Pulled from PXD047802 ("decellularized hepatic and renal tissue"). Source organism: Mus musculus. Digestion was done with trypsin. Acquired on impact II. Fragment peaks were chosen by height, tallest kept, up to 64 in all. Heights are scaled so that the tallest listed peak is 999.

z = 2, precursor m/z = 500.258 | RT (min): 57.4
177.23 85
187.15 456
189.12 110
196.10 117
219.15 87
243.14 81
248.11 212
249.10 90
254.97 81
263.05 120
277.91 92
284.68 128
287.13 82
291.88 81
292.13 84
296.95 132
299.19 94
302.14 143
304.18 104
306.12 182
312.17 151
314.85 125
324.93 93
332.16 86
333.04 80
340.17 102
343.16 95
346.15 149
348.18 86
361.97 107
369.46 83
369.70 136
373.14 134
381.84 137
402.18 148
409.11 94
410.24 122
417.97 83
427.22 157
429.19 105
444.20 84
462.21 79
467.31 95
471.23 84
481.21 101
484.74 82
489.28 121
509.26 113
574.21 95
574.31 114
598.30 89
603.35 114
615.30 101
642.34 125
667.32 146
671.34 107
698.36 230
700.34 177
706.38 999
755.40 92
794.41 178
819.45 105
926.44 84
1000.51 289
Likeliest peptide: not identified
Precursor neutral mass: 998.501 Da